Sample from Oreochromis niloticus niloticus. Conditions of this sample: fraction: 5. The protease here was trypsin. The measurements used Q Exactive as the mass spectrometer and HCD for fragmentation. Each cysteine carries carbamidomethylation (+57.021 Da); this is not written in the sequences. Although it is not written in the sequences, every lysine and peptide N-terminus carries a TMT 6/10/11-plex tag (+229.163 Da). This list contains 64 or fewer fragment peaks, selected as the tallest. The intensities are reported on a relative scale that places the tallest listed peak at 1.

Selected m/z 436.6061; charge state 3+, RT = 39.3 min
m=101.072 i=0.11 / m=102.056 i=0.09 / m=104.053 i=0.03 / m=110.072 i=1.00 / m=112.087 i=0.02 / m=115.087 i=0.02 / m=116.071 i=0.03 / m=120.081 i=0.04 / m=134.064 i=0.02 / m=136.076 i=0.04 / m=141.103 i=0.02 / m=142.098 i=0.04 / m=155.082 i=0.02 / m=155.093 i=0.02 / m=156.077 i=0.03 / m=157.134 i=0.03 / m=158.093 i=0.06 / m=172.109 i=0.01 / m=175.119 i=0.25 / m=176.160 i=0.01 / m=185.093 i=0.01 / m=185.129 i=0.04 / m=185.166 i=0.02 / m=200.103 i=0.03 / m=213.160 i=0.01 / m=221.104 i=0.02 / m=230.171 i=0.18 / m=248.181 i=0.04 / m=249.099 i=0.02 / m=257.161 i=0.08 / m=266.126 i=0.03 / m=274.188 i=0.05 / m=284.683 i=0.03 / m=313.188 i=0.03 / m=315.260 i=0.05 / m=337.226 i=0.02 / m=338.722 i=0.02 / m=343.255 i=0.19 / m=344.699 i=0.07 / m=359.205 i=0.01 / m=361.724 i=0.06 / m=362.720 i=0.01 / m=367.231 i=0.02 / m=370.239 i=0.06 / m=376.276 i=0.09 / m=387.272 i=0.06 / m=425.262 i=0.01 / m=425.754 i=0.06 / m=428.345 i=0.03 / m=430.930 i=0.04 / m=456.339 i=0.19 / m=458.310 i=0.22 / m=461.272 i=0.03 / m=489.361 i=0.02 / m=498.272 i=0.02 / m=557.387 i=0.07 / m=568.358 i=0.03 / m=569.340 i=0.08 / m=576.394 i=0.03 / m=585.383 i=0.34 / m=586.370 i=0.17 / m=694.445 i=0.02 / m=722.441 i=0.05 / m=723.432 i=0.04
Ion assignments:
y1: 175.119
y2: 274.188
y3: 387.272
y4: 458.310
y5: 586.370
y6: 723.432
b1: 343.255
b2: 456.339
b3: 585.383
b4: 722.441
b4²⁺: 361.724
b5²⁺: 425.754
b6²⁺: 461.272
y1-NH3: 158.093
y2-NH3: 257.161
y5-NH3: 569.340
a1: 315.260
a2: 428.345
a3: 557.387
a4: 694.445
parent-NH3³⁺: 430.930
internal-AL-CO: 157.134
internal-QA-CO: 172.109
internal-AL: 185.129
internal-LV-CO: 185.166
internal-QA: 200.103
internal-LV: 213.160
internal-HQ: 266.126
internal-QAL: 313.188
imm Q: 101.072
imm E: 102.056
imm H: 110.072
imm R-NH3: 112.087
cleaved tag: 230.171
Peptide candidates:
1. LLEHQALVR 99%
Chemical formula: C56[13C]4H103N16[15N]O15; Calculated monoisotopic mass: 1306.7924 Da; Matched intensity: 81%; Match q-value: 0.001; From protein: Putative protein-lysine deacylase ABHD14B (ABHD14B, I3J848); Taxon: Oreochromis niloticus; Measured neutral mass: 1306.796 Da